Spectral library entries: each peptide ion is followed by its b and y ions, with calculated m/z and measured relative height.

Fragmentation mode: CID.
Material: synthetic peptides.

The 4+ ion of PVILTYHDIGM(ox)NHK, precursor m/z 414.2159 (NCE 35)
147.113 2 y1
182.422 1 y4+++
197.128 23 b2
201.429 4 y5+++
239.123 1 y6+++
273.129 1 y4++
277.466 1 y7+++
284.172 2 y2
301.639 6 y5++
310.213 7 b3
323.152 21 y8+++
358.181 31 y6++
377.506 6 y9+++
398.215 100 y3
423.297 4 b4
448.884 14 y11+++
470.250 20 b8++
484.224 20 y8++
486.578 58 y12+++
519.601 10 y13+++
524.344 5 b5
526.792 3 b9++
545.250 2 y4
555.303 5 b10++
565.756 9 y9++
602.271 8 y5
616.280 91 y10++
672.822 69 y11++
687.408 2 b6
715.356 3 y6
729.364 5 y12++
754.372 1 b13++
778.898 1 y13++
824.466 1 b7
830.383 3 y7
939.493 1 b8
967.441 1 y8
1052.578 1 b9

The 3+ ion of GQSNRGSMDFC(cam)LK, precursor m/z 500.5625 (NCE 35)
147.113 1 y1
186.087 7 b2
260.197 1 y2
272.135 1 b5++
273.119 1 b3
284.152 2 y4++
300.646 1 b6++
341.665 1 y5++
344.162 1 b7++
387.162 1 b4
407.185 4 y6++
409.682 2 b8++
420.228 2 y3
450.701 2 y7++
467.196 3 b9++
479.212 2 y8++
540.730 1 b10++
543.263 1 b5
557.263 2 y9++
567.296 5 y4
600.285 1 b6
614.284 21 y10++
620.745 1 b11++
657.800 100 y11++
677.287 1 b12++
682.323 11 y5
687.317 2 b7
721.829 1 y12++
813.363 4 y6
818.357 1 b8
900.395 1 y7
933.384 1 b9
957.417 1 y8
1080.453 1 b10

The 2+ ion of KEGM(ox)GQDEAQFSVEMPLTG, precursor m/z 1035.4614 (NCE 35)
315.166 1 b3
387.224 46 y4
462.202 2 b4
518.264 17 y5
519.223 5 b5
619.261 3 b11++
647.282 9 b6
647.307 9 y6
712.312 5 b13++
746.375 5 y7
762.309 7 b7
776.833 10 b14++
833.407 21 y8
842.353 19 b15++
890.879 10 b16++
891.351 16 b8
947.422 18 b17++
962.388 19 b9
980.476 34 y9
997.945 100 b18++
1090.447 16 b10
1108.534 6 y10
1179.571 4 y11
1237.515 23 b11
1308.614 4 y12
1324.547 10 b12
1423.616 32 b13
1423.641 32 y13
1551.700 1 y14
1552.658 25 b14
1608.721 1 y15
1683.699 76 b15
1780.752 1 b16
1812.778 1 y17
1941.820 1 y18